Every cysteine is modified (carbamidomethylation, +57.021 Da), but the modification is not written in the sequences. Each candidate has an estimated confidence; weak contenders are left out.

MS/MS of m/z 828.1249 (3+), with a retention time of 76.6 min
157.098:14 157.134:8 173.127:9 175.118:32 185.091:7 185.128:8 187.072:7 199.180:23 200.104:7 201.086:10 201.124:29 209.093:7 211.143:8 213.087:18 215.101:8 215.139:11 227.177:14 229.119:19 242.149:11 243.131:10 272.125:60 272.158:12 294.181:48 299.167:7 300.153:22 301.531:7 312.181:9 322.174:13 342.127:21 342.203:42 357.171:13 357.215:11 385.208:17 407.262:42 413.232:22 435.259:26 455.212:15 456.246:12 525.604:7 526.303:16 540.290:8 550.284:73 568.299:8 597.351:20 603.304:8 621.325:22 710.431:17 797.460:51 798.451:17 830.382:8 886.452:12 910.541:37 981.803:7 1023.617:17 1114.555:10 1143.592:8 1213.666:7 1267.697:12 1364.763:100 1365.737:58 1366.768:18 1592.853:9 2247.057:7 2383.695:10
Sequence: (pyro)-QPLLDALGVDLPDELLSLALTHR
Chance of being right: 99%
Next best: nothing close
Calculated mass: 2481.3479 Da
Bond coverage: 17 of 22
Protein match: Ribonuclease 3 (rnc, P9WH03)
Residues: 6-28
Organism: Mycobacterium tuberculosis
What each peak is:
157.098 14 GV internal
157.134 8 AL-CO internal
173.127 9 LS-CO internal
175.118 32 y1
185.091 7 PD-CO internal
185.128 8 AL internal
187.072 7 DA internal
199.180 23 LL-CO internal
200.104 7 n/a
201.086 10 n/a
201.124 29 LS internal
209.093 7 b2
211.143 8 PL internal
213.087 18 PD internal
215.101 8 VD internal
215.139 11 LT internal
227.177 14 LL internal
229.119 19 LD internal
242.149 11 ALG internal
243.131 10 EL internal
272.125 60 GVD internal
272.158 12 SLA internal
294.181 48 a3
299.167 7 n/a
300.153 22 LDA internal
301.531 7 n/a
312.181 9 y2
322.174 13 b3
342.127 21 PDE internal
342.203 42 LLD internal
357.171 13 n/a
357.215 11 n/a
385.208 17 LGVD internal
407.262 42 a4
413.232 22 y3
435.259 26 b4
455.212 15 LPDE internal
456.246 12 n/a
525.604 7 n/a
526.303 16 y4
540.290 8 n/a
550.284 73 b5
568.299 8 PDELL internal
597.351 20 y5
603.304 8 b6-H2O
621.325 22 b6
710.431 17 y6
797.460 51 y7
798.451 17 n/a
830.382 8 n/a
886.452 12 n/a
910.541 37 y8
981.803 7 n/a
1023.617 17 y9
1114.555 10 n/a
1143.592 8 n/a
1213.666 7 n/a
1267.697 12 y11
1364.763 100 y12
1365.737 58 n/a
1366.768 18 n/a
1592.853 9 y14
2247.057 7 n/a
2383.695 10 n/a

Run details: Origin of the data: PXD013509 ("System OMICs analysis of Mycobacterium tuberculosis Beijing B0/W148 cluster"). The origin of the sample is Mycobacterium tuberculosis. Experimental condition: material: cells; medium: Middlebrook 7H9 with OADC; extract: whole-cell lysate, in-gel trypsin digest. Proteins were cut into peptides with trypsin. Analysis was carried out on Q Exactive.